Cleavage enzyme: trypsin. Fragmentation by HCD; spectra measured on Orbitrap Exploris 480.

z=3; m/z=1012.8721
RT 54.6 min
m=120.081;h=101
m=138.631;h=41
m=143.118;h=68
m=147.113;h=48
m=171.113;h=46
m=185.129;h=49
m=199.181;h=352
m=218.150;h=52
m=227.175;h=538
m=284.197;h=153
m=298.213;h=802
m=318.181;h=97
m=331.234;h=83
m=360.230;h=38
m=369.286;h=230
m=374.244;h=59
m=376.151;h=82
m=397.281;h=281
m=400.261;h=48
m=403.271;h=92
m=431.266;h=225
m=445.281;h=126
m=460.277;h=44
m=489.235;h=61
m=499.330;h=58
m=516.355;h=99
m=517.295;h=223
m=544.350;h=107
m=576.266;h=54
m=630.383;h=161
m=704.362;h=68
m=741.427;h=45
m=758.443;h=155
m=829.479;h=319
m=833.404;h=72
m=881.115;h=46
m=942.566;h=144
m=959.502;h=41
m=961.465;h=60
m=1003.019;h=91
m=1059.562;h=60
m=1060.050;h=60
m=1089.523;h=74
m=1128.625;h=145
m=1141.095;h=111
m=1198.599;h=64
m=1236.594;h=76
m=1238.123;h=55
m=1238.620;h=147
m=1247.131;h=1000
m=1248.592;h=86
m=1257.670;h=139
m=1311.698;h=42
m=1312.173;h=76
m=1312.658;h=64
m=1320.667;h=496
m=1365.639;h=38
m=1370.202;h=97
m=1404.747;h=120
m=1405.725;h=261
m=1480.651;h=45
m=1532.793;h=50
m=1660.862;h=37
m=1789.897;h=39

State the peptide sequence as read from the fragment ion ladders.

A neutral mass of 3035.594 Da follows from the precursor at m/z 1012.8721 with charge 3+.

y series, read from the C-terminus, beginning at water plus a proton (19.018):
y1 147.113: +128.095 = K
y2 218.150: +71.037 = A
y3 331.234: +113.084 = L/I
y4 460.277: +129.043 = E
y5 517.295: +57.018 = G
y6 630.383: +113.088 = L/I
y7 758.443: +128.060 = Q
y8 829.479: +71.036 = A
y9 942.566: +113.087 = L/I
y11 1128.625: +186.059 = maybe A + D, or E + G; order not shown
y12 1257.670: +129.045 = E
y13 1404.747: +147.077 = F
y14 1532.793: +128.046 = Q
y15 1660.862: +128.069 = Q
y16 1789.897: +129.035 = E
From the end of the y ladder to the whole peptide (MH+): 1246.70 = a gap that this step does not resolve

b ladder as read from the N-terminus, with a proton (1.007) as the base:
b2 227.175: +226.168 = a gap consistent with L/I + L/I
b3 298.213: +71.038 = A
b4 397.281: +99.068 = V
b5 544.350: +147.069 = F

Between the cleavages of b 544.350 and y 1789.897, by the precursor mass: 703.36 = a gap that this step does not resolve

These singly charged ions give only part of the sequence: [226.168]AVF[703.36]EQQFE[186.059]LAQLGELAK. L = Leu or Ile.

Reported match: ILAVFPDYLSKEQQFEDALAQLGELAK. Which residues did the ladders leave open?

226.168 = IL (calculated 226.168)
703.36 = PDYLSK (calculated 703.354)
186.059 = DA (calculated 186.064)
Total: 3035.586 Da calculated, 3035.594 Da from the precursor.

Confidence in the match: high
Ions assigned:
147.113	y1
218.150	y2
331.234	y3
460.277	y4
517.295	y5
630.383	y6
758.443	y7
829.479	y8
942.566	y9
1128.625	y11
1257.670	y12
1404.747	y13
1532.793	y14
1660.862	y15
1789.897	y16
959.502	y17²⁺
1003.019	y18²⁺
1059.562	y19²⁺
1141.095	y20²⁺
1198.599	y21²⁺
1247.131	y22²⁺
1320.667	y23²⁺
1370.202	y24²⁺
1405.725	y25²⁺
227.175	b2
298.213	b3
397.281	b4
544.350	b5
1238.123	y22-H2O²⁺
1238.620	y22-NH3²⁺
199.181	a2
369.286	a4
516.355	a5
143.118	internal AV-CO
171.113	internal AV
185.129	internal LA
284.197	internal LAV
318.181	internal AVF
376.151	internal PDY
431.266	internal LAVF
489.235	internal PDYL
576.266	internal PDYLS
704.362	internal PDYLSK
120.081	imm(F)